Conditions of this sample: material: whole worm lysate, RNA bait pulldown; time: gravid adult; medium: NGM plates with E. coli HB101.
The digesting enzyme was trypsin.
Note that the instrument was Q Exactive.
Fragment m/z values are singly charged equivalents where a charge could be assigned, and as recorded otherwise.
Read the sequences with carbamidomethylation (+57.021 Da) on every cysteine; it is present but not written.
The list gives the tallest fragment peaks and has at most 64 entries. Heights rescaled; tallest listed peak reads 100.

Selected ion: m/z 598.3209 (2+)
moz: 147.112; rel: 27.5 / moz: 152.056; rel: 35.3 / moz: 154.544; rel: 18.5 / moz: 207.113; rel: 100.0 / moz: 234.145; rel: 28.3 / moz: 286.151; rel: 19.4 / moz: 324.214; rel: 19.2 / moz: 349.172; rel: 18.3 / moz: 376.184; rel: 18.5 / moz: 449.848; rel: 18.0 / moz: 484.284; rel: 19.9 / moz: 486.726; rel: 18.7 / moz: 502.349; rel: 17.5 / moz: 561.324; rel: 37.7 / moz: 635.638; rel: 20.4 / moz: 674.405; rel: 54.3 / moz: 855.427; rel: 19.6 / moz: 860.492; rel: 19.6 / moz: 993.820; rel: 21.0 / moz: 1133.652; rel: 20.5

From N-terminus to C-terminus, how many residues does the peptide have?
The peptide has 10 residues.

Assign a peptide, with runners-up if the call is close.
AYTWILVDSK
Est. probability: 0.99

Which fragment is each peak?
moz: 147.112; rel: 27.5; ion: y_1 / moz: 152.056; rel: 35.3; ion: ? / moz: 154.544; rel: 18.5; ion: ? / moz: 207.113; rel: 100.0; ion: a_2 / moz: 234.145; rel: 28.3; ion: y_2 / moz: 286.151; rel: 19.4; ion: ? / moz: 324.214; rel: 19.2; ion: ? / moz: 349.172; rel: 18.3; ion: y_3 / moz: 376.184; rel: 18.5; ion: ? / moz: 449.848; rel: 18.0; ion: ? / moz: 484.284; rel: 19.9; ion: ? / moz: 486.726; rel: 18.7; ion: ? / moz: 502.349; rel: 17.5; ion: ? / moz: 561.324; rel: 37.7; ion: y_5 / moz: 635.638; rel: 20.4; ion: ? / moz: 674.405; rel: 54.3; ion: y_6 / moz: 855.427; rel: 19.6; ion: ? / moz: 860.492; rel: 19.6; ion: y_7 / moz: 993.820; rel: 21.0; ion: ? / moz: 1133.652; rel: 20.5; ion: ?